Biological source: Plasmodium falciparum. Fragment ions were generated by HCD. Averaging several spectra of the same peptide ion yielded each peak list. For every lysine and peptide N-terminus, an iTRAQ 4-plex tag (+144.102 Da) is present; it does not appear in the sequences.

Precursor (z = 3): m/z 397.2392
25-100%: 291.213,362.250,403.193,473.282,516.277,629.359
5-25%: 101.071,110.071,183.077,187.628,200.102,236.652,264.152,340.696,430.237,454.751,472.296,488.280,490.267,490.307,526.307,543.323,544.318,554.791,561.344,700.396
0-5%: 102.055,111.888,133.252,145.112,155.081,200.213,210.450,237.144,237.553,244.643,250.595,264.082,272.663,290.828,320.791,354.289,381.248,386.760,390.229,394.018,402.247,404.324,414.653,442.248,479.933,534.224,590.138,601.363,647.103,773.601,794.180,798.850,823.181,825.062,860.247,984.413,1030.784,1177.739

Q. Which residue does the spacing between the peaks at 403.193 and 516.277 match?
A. The interval measures 113.084 and matches leucine or isoleucine (L/I), residue mass 113.084.

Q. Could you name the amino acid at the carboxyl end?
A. Lysine (K)

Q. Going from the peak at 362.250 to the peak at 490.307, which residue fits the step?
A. Observed 128.057, residue mass 128.059, matched to glutamine (Q).

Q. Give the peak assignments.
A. 516.277 -> b3, 362.250 -> y2, 629.359 -> b4, 473.282 -> y3-NH3, 403.193 -> b2, 291.213 -> y1, 561.344 -> y4, 700.396 -> b5, 490.307 -> y3, 101.071 -> immonium Q, 544.318 -> y4-NH3, 200.102 -> int AQ, 472.296 -> y3-H2O, 488.280 -> a3, 237.144 -> y3-NH3++, 102.055 -> immonium E, 145.112 -> whole tag, 601.363 -> a4, 272.663 -> y4-NH3++

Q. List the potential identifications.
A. EEILAQAK
ID confidence: 0.99